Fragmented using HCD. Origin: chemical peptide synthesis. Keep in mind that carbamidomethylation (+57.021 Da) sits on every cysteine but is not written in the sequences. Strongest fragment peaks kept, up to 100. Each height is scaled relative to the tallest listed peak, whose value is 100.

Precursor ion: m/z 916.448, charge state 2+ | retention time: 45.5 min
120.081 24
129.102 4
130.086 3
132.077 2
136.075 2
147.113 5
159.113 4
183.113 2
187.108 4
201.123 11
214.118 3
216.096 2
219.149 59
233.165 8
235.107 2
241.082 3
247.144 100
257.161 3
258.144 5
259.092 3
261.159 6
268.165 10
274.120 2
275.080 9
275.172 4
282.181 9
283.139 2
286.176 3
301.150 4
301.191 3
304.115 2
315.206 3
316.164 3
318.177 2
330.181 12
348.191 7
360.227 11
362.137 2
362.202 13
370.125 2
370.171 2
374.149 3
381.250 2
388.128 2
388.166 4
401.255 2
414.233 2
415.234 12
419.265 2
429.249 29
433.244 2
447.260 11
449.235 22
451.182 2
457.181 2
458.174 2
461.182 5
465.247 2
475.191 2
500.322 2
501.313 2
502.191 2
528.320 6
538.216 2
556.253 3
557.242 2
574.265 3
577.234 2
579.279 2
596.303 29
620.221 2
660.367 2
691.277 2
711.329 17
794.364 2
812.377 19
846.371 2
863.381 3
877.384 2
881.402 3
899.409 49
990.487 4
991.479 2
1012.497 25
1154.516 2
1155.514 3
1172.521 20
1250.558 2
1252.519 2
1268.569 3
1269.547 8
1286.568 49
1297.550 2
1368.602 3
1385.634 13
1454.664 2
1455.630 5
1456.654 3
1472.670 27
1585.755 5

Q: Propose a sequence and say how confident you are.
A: VFISVNCLSTDFSSQK
Estimated confidence: 0.99

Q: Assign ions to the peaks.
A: {"Imm-F": 120.081, "y1-H2O+": 129.102, "y1-NH3+": 130.086, "y1+": 147.113, "int SV-CO": 159.113, "int IS-H2O": 183.113, "int SV": 187.108, "int IS": 201.123, "int VN": 214.118, "int SQ": 216.096, "a2+": 219.149, "int FI-CO": 233.165, "int FS": 235.107, "b2+": 247.144, "y2-H2O+": 257.161, "y2-NH3+": 258.144, "int FI": 261.159, "int CL": 274.120, "int NC": 275.080, "y2+": 275.172, "int SVN-H2O": 283.139, "int SVN": 301.150, "int STD": 304.115, "int FIS-H2O": 330.181, "int FIS": 348.191, "b3+": 360.227, "y3+": 362.202, "int VNC": 374.149, "int NCL": 388.166, "int ISVN": 414.233, "a4+": 419.265, "b4-H2O+": 429.249, "b4+": 447.260, "y4+": 449.235, "int STDF": 451.182, "int SVNC": 461.182, "b5-H2O+": 528.320, "y5-NH3+": 579.279, "y5+": 596.303, "b6+": 660.367, "y6+": 711.329, "y7-H2O+": 794.364, "y7+": 812.377, "y8-H2O+": 881.402, "y8+": 899.409, "y9+": 1012.497, "y10-H2O+": 1154.516, "y10+": 1172.521, "y11-NH3+": 1269.547, "y11+": 1286.568, "y12-NH3+": 1368.602, "y12+": 1385.634, "y13-H2O+": 1454.664, "y13-NH3+": 1455.630, "y13+": 1472.670, "y14+": 1585.755}

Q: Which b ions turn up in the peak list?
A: b2, b3, b4 and b6.